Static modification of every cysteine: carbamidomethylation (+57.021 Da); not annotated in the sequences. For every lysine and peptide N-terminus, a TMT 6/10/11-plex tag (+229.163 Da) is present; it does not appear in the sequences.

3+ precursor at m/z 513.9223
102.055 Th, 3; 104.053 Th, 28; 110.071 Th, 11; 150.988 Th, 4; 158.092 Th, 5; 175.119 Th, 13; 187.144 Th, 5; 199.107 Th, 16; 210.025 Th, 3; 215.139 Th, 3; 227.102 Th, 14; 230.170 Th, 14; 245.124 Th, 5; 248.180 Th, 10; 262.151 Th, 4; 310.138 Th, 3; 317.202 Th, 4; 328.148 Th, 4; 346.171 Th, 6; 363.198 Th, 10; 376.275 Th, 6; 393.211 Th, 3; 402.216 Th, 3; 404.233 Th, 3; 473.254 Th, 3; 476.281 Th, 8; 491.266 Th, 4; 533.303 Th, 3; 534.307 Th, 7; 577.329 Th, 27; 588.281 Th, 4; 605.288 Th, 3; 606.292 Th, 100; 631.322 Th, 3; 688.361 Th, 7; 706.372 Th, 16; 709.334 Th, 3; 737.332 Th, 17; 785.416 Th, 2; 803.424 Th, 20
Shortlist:
#1 SSSDMPETITSR (99%)
Calculated mass: 1538.7449 Da
Bond coverage: 11 of 11
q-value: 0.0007
Observed mass: 1538.745 Da
Annotated peaks:
102.055,immonium E
104.053,immonium M
158.092,y1-NH3
175.119,y1
187.144,int. TI-CO
199.107,int. PE-CO
215.139,int. TI
227.102,int. PE
230.170,intact tag
245.124,y2-NH3
262.151,y2
310.138,int. PET-H2O
317.202,b1
328.148,int. PET
346.171,y3-NH3
363.198,y3
393.211,y7-H2O++
402.216,y7++
404.233,b2
473.254,b3-H2O
476.281,y4
491.266,b3
577.329,y5
588.281,b4-H2O
606.292,b4
688.361,y6-H2O
706.372,y6
709.334,a5
737.332,b5
785.416,y7-H2O
803.424,y7

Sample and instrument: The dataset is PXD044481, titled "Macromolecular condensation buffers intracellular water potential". This sample is of Mus musculus origin. Sample details: material: primary lung fibroblasts; tmt channels: control, hypoosmotic, hyperosmotic, low temperature, high temperature (duplicates) mixed in one run. Enzymatic digestion was performed using trypsin. Spectra from Q Exactive, fragmentation method HCD.